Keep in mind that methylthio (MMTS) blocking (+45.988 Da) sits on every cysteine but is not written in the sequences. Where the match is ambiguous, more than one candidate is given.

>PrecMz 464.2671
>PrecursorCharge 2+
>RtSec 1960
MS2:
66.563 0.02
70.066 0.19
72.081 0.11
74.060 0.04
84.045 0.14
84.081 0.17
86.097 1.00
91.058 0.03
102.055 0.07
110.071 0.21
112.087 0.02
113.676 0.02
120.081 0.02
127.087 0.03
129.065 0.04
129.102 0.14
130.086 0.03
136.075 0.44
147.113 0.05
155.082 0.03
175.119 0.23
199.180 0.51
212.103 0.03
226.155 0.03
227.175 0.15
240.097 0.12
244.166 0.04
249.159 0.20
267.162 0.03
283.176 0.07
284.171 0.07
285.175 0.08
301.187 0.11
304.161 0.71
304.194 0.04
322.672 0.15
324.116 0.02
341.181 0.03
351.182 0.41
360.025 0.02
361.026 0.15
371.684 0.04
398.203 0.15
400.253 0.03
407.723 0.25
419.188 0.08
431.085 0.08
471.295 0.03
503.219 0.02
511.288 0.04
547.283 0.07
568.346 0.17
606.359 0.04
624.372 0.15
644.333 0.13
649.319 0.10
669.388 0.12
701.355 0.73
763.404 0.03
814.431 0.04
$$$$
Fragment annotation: 70.066 is imm P; 84.045 is imm E-H2O; 84.081 is imm K-NH3; 86.097 is imm L/I; 102.055 is imm E; 112.087 is imm R-NH3; 127.087 is internal-GP-CO; 155.082 is internal-GP; 175.119 is y1; 199.180 is a2; 226.155 is internal-PK; 227.175 is b2; 283.176 is internal-GPK; 304.161 is y2; 322.672 is y5²⁺; 341.181 is internal-PKD; 351.182 is y6²⁺; 398.203 is internal-GPKD; 407.723 is y7²⁺; 419.188 is y3; 547.283 is y4; 606.359 is b6-H2O; 624.372 is b6; 644.333 is y5; 701.355 is y6
ID: LLGPKDER
Confidence: 0.99
Modified residues: none; Theoretical neutral mass: 926.5185 Da; Precursor error: +1.2 ppm; Intensity explained: 67%; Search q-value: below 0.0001; From protein: Glutamine--tRNA ligase (GLN4, P13188); Organism: Saccharomyces cerevisiae; Observed mass: 926.520 Da

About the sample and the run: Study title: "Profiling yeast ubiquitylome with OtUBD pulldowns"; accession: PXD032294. Sample from Saccharomyces cerevisiae. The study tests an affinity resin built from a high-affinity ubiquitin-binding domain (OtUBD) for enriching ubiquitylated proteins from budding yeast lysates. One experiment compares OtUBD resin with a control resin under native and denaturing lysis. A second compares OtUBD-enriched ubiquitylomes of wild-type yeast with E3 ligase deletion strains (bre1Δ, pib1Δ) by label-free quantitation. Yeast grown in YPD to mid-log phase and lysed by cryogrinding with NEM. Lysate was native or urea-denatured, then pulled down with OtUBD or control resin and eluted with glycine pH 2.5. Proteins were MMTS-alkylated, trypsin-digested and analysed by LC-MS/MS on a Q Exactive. Experimental condition: material: whole cell lysate, affinity pulldown eluate; medium: YPD; time: mid-exponential phase. Peptides were generated by digestion with trypsin. The instrument in this experiment was Q Exactive.